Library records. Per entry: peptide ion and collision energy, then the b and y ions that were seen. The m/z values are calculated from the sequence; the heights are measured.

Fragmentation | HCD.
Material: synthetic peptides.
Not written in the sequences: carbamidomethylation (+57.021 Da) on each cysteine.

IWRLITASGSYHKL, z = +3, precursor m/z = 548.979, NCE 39
132.102; 999 y1
260.197; 263 y2
352.690; 68 y6^2
397.256; 187 y3
456.272; 208 b3
569.356; 189 b4
682.440; 195 b5
704.373; 107 y6
757.417; 92 b13^2
783.488; 132 b6
791.405; 167 y7
854.525; 105 b7

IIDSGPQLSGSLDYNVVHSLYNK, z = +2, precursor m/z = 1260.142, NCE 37
147.113; 64 y1
227.175; 207 b2
261.156; 348 y2
342.202; 179 b3
424.219; 326 y3
429.234; 59 b4
486.256; 119 b5
537.303; 266 y4
624.335; 572 y5
711.367; 175 b7
761.394; 999 y6
824.451; 61 b8
860.462; 419 y7
959.531; 116 y8
1055.537; 52 b11
1073.574; 155 y9
1236.637; 322 y10
1351.664; 130 y11
1464.748; 42 y12
1551.780; 40 y13
1608.802; 52 y14
1695.834; 191 y15
1808.918; 45 y16

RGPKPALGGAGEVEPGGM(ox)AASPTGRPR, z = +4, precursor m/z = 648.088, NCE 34
175.119; 41 y1
214.130; 29 b2
220.142; 10 b4^2
268.669; 42 b5^2
272.172; 92 y2
304.187; 125 b6^2
311.183; 21 b3
342.201; 45 y6^2
360.729; 261 b7^2
385.717; 38 y7^2
389.240; 72 b8^2
417.751; 67 b9^2
421.236; 45 y8^2
424.216; 399 y13^3
439.278; 491 b4
453.269; 175 b10^2
456.754; 87 y9^2
481.780; 92 b11^2
485.294; 12 y4
530.272; 22 y10^2
546.301; 479 b12^2
558.783; 31 y11^2
587.293; 117 y12^2
595.836; 202 b13^2
607.367; 109 b6
635.820; 999 y13^2
636.320; 643 b21^3
660.357; 187 b14^2
683.395; 71 y6
700.341; 215 y14^2
708.883; 9 b15^2
720.452; 88 b7
749.875; 218 y15^2
765.905; 20 b17^2
770.427; 44 y7
773.394; 21 b25^3
777.473; 42 b8
814.396; 64 y16^2
834.494; 31 b9
841.464; 23 y8
842.907; 260 y17^2
874.941; 113 b19^2
905.532; 34 b10
906.937; 96 y19^2
935.447; 228 y20^2
991.989; 36 y21^2
1027.508; 18 y22^2
1081.537; 10 b24^2
1091.596; 77 b12
1190.664; 25 b13
1270.632; 9 y13
1319.707; 48 b14

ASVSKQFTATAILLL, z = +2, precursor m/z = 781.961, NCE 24
132.102; 7 y1
159.076; 5 b2
245.186; 170 y2
258.145; 4 b3
345.177; 31 b4
358.270; 71 y3
460.745; 5 b9^2
471.354; 20 y4
473.272; 19 b5
511.269; 75 b10^2
542.391; 9 y5
546.788; 517 b11^2
601.330; 30 b6
603.330; 999 b12^2
643.439; 11 y6
659.872; 627 b13^2
702.927; 5 y13^2
716.414; 140 b14^2
748.399; 38 b7
815.524; 3 y8
849.446; 29 b8
920.484; 38 b9
1021.531; 26 b10
1092.568; 154 b11
1205.652; 176 b12
1318.737; 109 b13

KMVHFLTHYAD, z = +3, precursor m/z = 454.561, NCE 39
134.045; 999 y1
205.082; 575 y2
248.639; 108 b4^2
260.143; 64 b2
322.173; 51 b5^2
359.211; 192 b3
378.715; 64 b6^2
429.239; 58 b7^2
496.270; 607 b4
497.768; 111 b8^2
502.235; 67 y8^2
505.204; 324 y4
606.252; 201 y5
643.338; 158 b5
719.336; 121 y6
756.423; 128 b6
857.470; 345 b7
866.404; 164 y7
1003.463; 55 y8

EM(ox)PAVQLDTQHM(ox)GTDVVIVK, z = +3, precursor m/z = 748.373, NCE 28
147.113; 106 y1
246.181; 145 y2
277.085; 368 b2
359.265; 83 y3
445.175; 22 b4
557.402; 29 y5
672.353; 34 y12^2
729.867; 79 y13^2
786.409; 152 y14^2
850.438; 301 y15^2
899.972; 228 y16^2
935.491; 123 y17^2
977.534; 84 y9
984.017; 999 y18^2
1001.461; 442 b9
1114.593; 33 y10

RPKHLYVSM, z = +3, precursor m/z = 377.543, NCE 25
150.058; 999 y1
237.090; 367 y2
254.161; 72 b2
260.161; 32 b4^2
316.703; 82 b5^2
382.256; 52 b3
398.235; 318 b6^2
447.769; 554 b7^2
491.285; 749 b8^2
519.315; 70 b4
632.399; 71 b5
795.462; 60 b6